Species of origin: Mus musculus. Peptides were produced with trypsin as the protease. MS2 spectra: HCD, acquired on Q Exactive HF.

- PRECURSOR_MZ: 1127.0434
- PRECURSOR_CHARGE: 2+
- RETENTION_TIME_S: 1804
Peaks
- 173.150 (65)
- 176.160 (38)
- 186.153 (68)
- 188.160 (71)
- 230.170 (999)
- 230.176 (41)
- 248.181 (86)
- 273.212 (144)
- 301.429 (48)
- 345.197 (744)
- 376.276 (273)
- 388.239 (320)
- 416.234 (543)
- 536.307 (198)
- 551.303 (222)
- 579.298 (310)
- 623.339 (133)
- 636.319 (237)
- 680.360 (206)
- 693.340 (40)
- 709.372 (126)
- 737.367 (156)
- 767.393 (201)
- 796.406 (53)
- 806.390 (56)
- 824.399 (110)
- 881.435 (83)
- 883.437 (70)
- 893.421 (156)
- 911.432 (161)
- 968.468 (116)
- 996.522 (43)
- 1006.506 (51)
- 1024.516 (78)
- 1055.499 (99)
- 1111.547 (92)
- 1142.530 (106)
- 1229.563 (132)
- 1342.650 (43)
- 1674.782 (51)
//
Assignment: (+229.16)-DAYGTSSLSSSSNSGSC(+57.02)K(+229.16)
Est. probability: 99%
Close rivals: none
Mods: a TMT 6/10/11-plex tag on the N-terminus, carbamidomethylation on C17 and a TMT 6/10/11-plex tag on K18 | Molecular formula: C85[13C]8H151N23[15N]2O37S | Calculated mass: 2252.0633 Da | Explained intensity: 91% | Protein: Syntaphilin (Snph, Q80U23) | Position in protein: 27-44 | Neutral mass: 2252.072 Da
Interpreted peaks:
| m/z | ion |
|---|---|
| 376.276 | y1 |
| 536.307 | y2 |
| 623.339 | y3 |
| 680.360 | y4 |
| 767.393 | y5 |
| 881.435 | y6 |
| 968.468 | y7 |
| 1055.499 | y8 |
| 1142.530 | y9 |
| 1229.563 | y10 |
| 1342.650 | y11 |
| 1674.782 | y15 |
| 345.197 | b1 |
| 416.234 | b2 |
| 579.298 | b3 |
| 636.319 | b4 |
| 737.367 | b5 |
| 824.399 | b6 |
| 911.432 | b7 |
| 1024.516 | b8 |
| 1111.547 | b9 |
| 806.390 | b6-H2O |
| 893.421 | b7-H2O |
| 1006.506 | b8-H2O |
| 388.239 | a2 |
| 551.303 | a3 |
| 709.372 | a5 |
| 796.406 | a6 |
| 883.437 | a7 |
| 996.522 | a8 |
| 230.170 | intact tag |